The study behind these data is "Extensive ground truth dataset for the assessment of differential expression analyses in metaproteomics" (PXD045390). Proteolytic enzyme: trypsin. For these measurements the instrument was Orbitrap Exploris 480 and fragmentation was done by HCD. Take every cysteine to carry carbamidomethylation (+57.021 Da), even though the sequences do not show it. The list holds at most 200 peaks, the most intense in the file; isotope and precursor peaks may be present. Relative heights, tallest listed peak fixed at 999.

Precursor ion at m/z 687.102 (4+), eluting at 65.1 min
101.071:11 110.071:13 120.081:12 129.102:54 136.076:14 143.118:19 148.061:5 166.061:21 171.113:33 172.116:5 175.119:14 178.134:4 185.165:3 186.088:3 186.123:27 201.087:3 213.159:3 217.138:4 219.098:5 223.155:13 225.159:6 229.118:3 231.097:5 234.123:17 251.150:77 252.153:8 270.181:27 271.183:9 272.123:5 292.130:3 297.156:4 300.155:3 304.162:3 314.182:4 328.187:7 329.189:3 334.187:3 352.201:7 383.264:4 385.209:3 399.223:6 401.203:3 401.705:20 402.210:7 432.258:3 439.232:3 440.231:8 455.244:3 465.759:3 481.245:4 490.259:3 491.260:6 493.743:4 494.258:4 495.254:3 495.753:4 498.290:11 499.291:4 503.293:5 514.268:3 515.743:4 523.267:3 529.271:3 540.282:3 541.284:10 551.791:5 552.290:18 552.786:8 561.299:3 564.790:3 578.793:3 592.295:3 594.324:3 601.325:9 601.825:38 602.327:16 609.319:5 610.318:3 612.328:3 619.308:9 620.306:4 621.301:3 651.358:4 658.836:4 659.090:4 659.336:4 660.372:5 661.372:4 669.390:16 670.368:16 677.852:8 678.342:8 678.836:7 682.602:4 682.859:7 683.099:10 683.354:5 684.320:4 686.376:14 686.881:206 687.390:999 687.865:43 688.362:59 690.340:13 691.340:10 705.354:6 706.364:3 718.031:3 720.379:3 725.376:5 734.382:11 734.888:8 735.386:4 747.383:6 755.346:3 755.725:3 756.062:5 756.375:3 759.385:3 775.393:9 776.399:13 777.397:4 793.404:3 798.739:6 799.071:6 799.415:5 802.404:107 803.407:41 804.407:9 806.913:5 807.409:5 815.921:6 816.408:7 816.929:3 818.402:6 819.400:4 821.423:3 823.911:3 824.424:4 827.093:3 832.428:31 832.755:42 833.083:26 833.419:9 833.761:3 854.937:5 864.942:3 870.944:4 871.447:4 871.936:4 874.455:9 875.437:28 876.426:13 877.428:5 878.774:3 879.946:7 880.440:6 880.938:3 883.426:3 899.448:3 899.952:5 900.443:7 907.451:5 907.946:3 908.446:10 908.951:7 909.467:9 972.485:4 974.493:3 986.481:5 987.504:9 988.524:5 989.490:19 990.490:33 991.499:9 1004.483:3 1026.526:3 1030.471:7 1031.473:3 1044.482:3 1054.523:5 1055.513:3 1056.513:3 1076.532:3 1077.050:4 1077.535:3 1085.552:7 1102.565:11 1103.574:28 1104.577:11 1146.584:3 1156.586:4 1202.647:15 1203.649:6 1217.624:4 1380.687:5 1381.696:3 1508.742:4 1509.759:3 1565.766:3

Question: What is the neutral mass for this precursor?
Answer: 2744.379 Da, which is the difference m/z − 1.00728 multiplied by 4.

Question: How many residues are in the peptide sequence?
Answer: The peptide has 24 residues.

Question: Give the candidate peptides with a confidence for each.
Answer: LHTELTGERPYGLYQGKPSDNTLR - very high

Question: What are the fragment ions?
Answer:
802.40: y7
251.15: b2
832.76: y22³⁺+i
803.41: y7+i
832.43: y22³⁺
186.12: y3-H2O²⁺
833.08: y22³⁺+2i
401.71: y7²⁺
136.08: immonium Y
175.12: y1
223.16: a2
110.07: immonium H
101.07: immonium Q
734.38: b13²⁺
908.45: b16²⁺
804.41: y7+2i
833.42: y22³⁺+3i
252.15: b2+i
677.85: b12²⁺
734.89: b13²⁺+i
352.20: b3
908.95: b16²⁺+i
879.95: b15²⁺
682.86: precursor-NH3⁴⁺
402.21: y7²⁺+i
799.07: y21³⁺+i
705.35: y6
798.74: y21³⁺
815.92: b14²⁺
880.44: b15²⁺+i
807.41: b14-NH3²⁺
503.29: y4
899.95: b16-NH3²⁺
756.06: y20³⁺+i
725.38: b13-H2O²⁺
806.91: b14-H2O²⁺
854.94: y15²⁺
870.94: b15-H2O²⁺
314.18: internal QGK
658.84: y23⁴⁺
659.09: y23⁴⁺+i
871.45: b15-H2O²⁺+i
735.39: b13²⁺+2i
682.60: precursor-H2O⁴⁺
494.26: y9²⁺
659.34: y23⁴⁺+2i
972.49: b17²⁺
481.25: b4
899.45: b16-H2O²⁺
755.73: y20³⁺
880.94: b15²⁺+2i
334.19: b3-H2O
1076.53: y19²⁺
465.76: y8²⁺
594.32: b5
718.03: y19³⁺
401.20: internal ELTG
Probable co-eluting peptide: AVVLDVDVEKER (2+), giving b2 171.11, b3 270.18, y2 304.16, b4 383.26, y3 432.26, b5 498.29, y4 561.30, y6 775.39, y8 989.49, y9 1102.57